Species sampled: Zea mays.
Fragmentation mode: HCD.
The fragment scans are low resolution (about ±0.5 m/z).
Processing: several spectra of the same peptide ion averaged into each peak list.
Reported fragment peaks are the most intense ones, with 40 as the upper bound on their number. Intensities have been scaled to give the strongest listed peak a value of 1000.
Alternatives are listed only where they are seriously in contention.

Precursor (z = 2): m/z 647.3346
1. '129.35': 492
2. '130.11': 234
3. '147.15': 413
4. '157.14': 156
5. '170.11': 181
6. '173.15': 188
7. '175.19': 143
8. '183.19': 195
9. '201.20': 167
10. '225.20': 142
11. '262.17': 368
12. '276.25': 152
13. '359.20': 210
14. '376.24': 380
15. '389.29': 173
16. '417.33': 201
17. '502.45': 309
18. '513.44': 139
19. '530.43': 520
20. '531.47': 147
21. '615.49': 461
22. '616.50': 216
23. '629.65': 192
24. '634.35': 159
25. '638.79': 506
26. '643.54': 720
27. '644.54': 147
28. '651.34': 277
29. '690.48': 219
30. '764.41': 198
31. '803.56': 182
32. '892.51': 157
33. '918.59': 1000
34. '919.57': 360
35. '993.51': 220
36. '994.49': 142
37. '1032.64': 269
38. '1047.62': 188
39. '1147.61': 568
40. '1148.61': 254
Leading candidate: RIFIIC(+57.02)DNDK
Match probability: 0.99
Calculated monoisotopic mass: 1292.6547 Da | Cleavages seen: 7 of 9
Annotated peaks:
* 147.15 = y(1)
* 262.17 = y(2)
* 376.24 = y(3)
* 651.34 = y(5)
* 764.41 = y(6)
* 417.33 = b(3)
* 530.43 = b(4)
* 643.54 = b(5)
* 803.56 = b(6)
* 918.59 = b(7)
* 1032.64 = b(8)
* 1147.61 = b(9)
* 359.20 = y(3)-NH3
* 634.35 = y(5)-NH3
* 513.44 = b(4)-NH3
* 389.29 = a(3)
* 502.45 = a(4)
* 129.35 = a(1) or y(1)-H2O
* 638.79 = p-H2O++
* 531.47 = b(4) isotope
* 644.54 = b(5) isotope
* 919.57 = b(7) isotope
* 1148.61 = b(9) isotope